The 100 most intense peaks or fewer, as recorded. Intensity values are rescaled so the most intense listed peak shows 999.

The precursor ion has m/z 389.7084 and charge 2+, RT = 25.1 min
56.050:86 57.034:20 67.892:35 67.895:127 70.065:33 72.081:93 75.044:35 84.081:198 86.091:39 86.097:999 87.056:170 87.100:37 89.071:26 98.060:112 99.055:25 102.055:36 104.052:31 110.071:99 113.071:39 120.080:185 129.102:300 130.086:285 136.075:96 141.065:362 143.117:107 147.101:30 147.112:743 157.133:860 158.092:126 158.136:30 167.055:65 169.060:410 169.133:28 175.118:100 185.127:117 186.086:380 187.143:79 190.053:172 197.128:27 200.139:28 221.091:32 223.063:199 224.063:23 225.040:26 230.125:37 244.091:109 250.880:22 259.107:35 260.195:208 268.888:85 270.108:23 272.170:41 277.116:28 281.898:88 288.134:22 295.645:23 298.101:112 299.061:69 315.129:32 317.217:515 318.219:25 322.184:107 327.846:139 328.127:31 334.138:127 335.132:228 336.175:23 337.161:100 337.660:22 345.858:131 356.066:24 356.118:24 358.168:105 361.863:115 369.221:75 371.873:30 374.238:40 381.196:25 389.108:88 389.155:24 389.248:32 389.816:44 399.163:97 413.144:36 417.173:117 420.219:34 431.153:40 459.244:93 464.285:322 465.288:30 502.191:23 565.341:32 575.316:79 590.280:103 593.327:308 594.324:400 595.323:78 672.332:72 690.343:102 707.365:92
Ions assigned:
- y(1), 147.112
- y(2), 260.195
- y(3), 317.217
- y(4), 464.285
- y(5), 593.327
- y(6), 707.365
- b(2), 186.086
- b(3), 315.129
- y(1)-H2O, 129.102
- y(1)-NH3, 130.086
- y(5)-H2O, 575.316
- y(6)-NH3, 690.343
- b(2)-NH3, 169.060
- b(3)-NH3, 298.101
- b(5)-NH3, 502.191
- a(2), 158.092
- parent-NH3++, 381.196
- internal-NE, 244.091
- internal-EF-H2O, 259.107
- internal-EF, 277.116
- internal-EFG, 334.138
- Imm-K-NH3, 84.081
- Imm-L/I, 86.097
- Imm-N, 87.056
- Imm-E, 102.055
- Imm-F, 120.080
- Imm-L/I isotope, 87.100
- y(3) isotope, 318.219
- y(4) isotope, 465.288
Leading candidate: ANEFGIK
How sure: almost certain
Molecular formula: C35H55N9O11
Monoisotopic mass: 777.4021 Da
Precursor mass error: +0.2 ppm
Intensity explained: 50%
Backbone bonds with an ion: 6 of 6
From protein: Prohibitin-1 (PHB1, P40961)
Protein positions: 160-166
Residues the ladder does not order: none

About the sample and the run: The sample is from Saccharomyces cerevisiae. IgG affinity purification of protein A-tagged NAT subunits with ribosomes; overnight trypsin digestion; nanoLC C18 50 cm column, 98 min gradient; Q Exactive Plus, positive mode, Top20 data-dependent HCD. Sample details: strain: BY4741; material: cells; genotype: NAT3-protein A tagged; treatment: bait Nat3p (NatB); extract: IgG affinity purification of translating ribosomes (sel-TRAP). The digesting enzyme was trypsin. Precursor fragmentation: HCD.